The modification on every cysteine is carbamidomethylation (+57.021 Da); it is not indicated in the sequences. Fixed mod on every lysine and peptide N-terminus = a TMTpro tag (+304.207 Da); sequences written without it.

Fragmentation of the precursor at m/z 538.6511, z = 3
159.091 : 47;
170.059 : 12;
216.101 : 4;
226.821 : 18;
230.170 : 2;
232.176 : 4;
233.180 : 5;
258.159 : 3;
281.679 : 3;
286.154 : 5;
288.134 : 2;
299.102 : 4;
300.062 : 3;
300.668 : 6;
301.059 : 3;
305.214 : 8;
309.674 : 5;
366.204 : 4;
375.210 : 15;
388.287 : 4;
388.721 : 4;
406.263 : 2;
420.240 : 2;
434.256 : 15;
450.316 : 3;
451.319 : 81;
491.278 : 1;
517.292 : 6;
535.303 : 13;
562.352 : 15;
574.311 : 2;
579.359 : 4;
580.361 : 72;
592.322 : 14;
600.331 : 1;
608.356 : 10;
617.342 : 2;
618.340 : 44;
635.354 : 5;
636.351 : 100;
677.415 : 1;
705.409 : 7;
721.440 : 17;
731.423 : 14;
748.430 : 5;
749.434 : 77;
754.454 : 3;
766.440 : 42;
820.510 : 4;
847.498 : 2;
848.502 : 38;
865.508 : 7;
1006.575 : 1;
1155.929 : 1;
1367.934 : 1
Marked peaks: y1 (451.319), y2 (580.361), y3 (766.440), y4 (865.508), b1 (434.256), b2 (535.303), b3 (636.351), b4 (749.434), b5 (848.502), y2-H2O (562.352), y2-H2O^2 (281.679), y3-H2O (748.430), y3-NH3^2 (375.210), y4-H2O (847.498), b2-H2O (517.292), b3-H2O (618.340), b4-H2O (731.423), a1 (406.263), a3 (608.356), a4 (721.440), a5 (820.510), internal-VW-CO (258.159), internal-VW (286.154), immonium W (159.091), cleaved tag (305.214)
Best hit: ETTIVWEK (99%)
Modified residues: only the fixed ones
Elemental formula: C62[13C]14H122N12[15N]4O21
Theoretical neutral mass: 1612.9322 Da
Explained intensity: 83%
Observed mass: 1612.931 Da

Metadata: Enzyme used for proteolysis: trypsin. Measured on Orbitrap Fusion Lumos.